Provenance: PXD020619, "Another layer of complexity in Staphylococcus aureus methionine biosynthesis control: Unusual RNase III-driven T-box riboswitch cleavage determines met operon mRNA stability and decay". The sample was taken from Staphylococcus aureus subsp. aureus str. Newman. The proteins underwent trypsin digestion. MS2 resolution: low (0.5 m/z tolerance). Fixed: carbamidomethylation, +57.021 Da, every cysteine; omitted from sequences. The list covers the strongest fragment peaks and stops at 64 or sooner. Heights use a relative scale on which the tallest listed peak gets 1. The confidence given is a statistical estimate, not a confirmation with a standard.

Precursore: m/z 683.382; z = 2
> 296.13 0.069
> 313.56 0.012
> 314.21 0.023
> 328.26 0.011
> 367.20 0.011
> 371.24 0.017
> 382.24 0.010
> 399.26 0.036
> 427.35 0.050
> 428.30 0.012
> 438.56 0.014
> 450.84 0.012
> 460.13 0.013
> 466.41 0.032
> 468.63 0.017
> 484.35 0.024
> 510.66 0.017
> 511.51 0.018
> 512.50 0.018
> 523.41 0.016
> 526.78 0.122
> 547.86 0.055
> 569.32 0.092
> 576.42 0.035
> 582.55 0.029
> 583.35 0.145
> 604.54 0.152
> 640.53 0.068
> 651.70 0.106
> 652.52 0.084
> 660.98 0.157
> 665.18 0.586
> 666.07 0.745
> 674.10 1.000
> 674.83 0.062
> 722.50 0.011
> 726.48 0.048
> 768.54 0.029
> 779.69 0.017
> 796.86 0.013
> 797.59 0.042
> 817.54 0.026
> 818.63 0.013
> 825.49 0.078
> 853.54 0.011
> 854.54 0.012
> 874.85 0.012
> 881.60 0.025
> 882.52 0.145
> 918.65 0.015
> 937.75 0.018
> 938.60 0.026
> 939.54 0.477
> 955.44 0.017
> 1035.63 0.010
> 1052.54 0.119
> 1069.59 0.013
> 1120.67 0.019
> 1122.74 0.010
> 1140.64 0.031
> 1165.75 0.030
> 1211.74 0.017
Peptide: VTIIGGGQAGTNAAK(+8.01), probability 0.99
Monoisotopic mass: 1364.7503 Da; Share of listed intensity explained: 53%; Backbone bonds with an ion: 11 of 14; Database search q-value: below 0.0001; Protein: Alanine dehydrogenase 2 (ald2, Q931P7); Location: 170-184; Species: Staphylococcus aureus; Observed mass: 1364.749 Da; Order not shown by the fragments: V1-T2, T11-A13
Explained peaks: 569.32 -> y6, 640.53 -> y7 +A, 768.54 -> y8 +Q, 825.49 -> y9 +G, 882.52 -> y10 +G, 939.54 -> y11 +G, 1052.54 -> y12 +I, 526.78 -> y12 2+, 1165.75 -> y13 +I, 583.35 -> y13 2+, 314.21 -> b3 +VTI, 427.35 -> b4 +I, 484.35 -> b5 +G, 726.48 -> b8 +GGQ, 797.59 -> b9 +A, 854.54 -> b10 +G, 1140.64 -> b13 +TNA, 1211.74 -> b14 +A, 296.13 -> b3-H2O, 466.41 -> b5-H2O, 938.60 -> b11-NH3, 399.26 -> a4, 674.10 -> prec-H2O 2+, 428.30 -> b4 13C